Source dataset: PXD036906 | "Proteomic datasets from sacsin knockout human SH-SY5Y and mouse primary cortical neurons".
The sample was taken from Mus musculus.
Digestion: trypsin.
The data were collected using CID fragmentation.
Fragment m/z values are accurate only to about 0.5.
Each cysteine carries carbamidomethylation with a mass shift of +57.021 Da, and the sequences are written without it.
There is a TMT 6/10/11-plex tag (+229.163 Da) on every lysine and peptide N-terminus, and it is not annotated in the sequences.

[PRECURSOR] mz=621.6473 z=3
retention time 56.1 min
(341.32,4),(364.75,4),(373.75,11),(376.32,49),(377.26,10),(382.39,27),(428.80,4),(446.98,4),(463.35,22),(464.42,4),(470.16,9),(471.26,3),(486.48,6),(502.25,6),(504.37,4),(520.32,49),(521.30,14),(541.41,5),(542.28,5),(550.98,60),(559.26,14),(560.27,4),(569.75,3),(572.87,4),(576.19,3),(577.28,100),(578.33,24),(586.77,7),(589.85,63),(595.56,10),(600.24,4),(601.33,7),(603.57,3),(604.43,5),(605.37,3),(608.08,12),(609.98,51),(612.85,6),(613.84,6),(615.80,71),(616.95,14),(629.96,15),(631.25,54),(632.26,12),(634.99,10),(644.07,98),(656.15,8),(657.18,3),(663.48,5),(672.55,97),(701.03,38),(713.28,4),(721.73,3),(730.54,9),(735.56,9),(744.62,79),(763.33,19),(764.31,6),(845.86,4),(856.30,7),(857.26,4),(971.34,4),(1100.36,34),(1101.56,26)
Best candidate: GGGTEPQDEWGGSK, 99%
Modifications: only the fixed ones; Matched intensity: 75%; Bonds covered: 8 of 13; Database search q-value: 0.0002; Observed mass: 1861.920 Da
Annotation:
  376.32 y1 +K
  463.35 y2 +S
  520.32 y3 +G
  577.28 y4 +G
  763.33 y5 +W
  382.39 y5++
  504.37 y7++ +DE
  631.25 b5
  856.30 b7 +PQ
  428.80 b7++
  971.34 b8 +D
  1100.36 b9 +E
  550.98 b9++
  644.07 b10++ +W
  672.55 b11++ +G
  701.03 b12++ +G
  744.62 b13++ +S
  634.99 b10-H2O++
  735.56 b13-H2O++
  559.26 y4-H2O or y8-H2O++
  615.80 prec-H2O+++
  377.26 y1 13C
  464.42 y2 13C
  521.30 y3 13C
  578.33 y4 13C
  632.26 b5 13C
  764.31 y5 13C
  857.26 b7 13C
  1101.56 b9 13C